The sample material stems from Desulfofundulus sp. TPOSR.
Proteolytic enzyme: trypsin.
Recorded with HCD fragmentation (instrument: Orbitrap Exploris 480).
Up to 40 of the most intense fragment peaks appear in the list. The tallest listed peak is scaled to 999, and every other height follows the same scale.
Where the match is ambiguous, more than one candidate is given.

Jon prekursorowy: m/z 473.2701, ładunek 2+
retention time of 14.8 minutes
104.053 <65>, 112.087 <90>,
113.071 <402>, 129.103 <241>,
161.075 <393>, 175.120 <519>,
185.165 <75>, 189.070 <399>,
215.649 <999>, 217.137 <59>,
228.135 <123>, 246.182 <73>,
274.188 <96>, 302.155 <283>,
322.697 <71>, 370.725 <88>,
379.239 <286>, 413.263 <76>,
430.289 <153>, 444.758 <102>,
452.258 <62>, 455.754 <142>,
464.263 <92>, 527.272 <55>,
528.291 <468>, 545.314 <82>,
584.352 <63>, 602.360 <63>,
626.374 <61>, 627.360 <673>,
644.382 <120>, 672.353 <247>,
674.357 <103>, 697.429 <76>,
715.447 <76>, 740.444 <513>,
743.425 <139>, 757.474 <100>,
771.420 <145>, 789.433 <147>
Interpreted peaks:
  104.053 immonium M
  112.087 immonium R-NH3
  161.075 a2
  175.120 y1
  189.070 b2
  274.188 y2
  302.155 b3
  322.697 y5^2
  370.725 y6-NH3^2
  379.239 y6^2
  413.263 y3-NH3
  430.289 y3
  444.758 y7^2
  464.263 precursor-H2O^2
  528.291 y4-NH3
  545.314 y4
  626.374 y5-H2O
  627.360 y5-NH3
  644.382 y5
  672.353 b6
  740.444 y6-NH3
  743.425 a7
  757.474 y6
  771.420 b7
Sequence: GMLVDRVR
Confidence: 99%
PTMs: none; Molecular formula: C39H72N14O11S; Theoretical neutral mass: 944.5226 Da; Mass error: +3.3 ppm; Bonds covered: 7 of 7; Protein: Carbamoyl phosphate synthase large chain (carB, A0A1M6BTE4); Protein positions: 440-447; Observed mass: 944.526 Da